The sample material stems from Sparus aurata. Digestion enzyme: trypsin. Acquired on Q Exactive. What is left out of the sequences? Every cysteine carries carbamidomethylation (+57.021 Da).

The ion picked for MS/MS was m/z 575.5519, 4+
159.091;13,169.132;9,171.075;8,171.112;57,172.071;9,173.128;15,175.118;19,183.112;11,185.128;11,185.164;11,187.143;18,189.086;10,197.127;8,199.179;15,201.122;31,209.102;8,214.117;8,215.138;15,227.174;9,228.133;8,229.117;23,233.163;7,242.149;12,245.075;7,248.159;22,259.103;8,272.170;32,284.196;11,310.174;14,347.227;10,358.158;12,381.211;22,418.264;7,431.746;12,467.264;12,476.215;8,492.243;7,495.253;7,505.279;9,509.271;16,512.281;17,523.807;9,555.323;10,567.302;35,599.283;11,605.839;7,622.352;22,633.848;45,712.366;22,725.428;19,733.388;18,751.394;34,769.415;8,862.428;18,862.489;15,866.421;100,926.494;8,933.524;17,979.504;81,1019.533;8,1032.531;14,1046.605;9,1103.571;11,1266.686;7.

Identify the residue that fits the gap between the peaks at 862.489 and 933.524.
Observed difference: 71.035. Matching residue: alanine (A). Residue mass: 71.037.

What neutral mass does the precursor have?
The m/z less the proton mass (1.00728), all multiplied by 4, is 2298.178 Da.

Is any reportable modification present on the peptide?
Yes. Modification(s): oxidation on M3.

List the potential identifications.
ISM(ox)AGVTSGNVGYLAHGIHAVTK (99%)

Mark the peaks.
ion	m/z
a2	173.13
b2-H2O	183.11
b2	201.12
AGV internal	228.13
y2	248.16
SGN internal	259.10
y3	347.23
y4	418.26
y8(2+)	431.75
y9(2+)	467.26
b5	476.22
y10(2+)	523.81
y5	555.32
y12(2+)	633.85
y7	725.43
y8	862.49
y9	933.52
y10	1046.61
y12	1266.69

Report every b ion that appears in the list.
b2 and b5.

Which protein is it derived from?
Aspartate aminotransferase (GOT2, A0A671UCE4), residues 406 to 428.

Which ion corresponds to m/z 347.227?
m/z 347.227 = y3; the last 3 residues (VTK), charge 1+.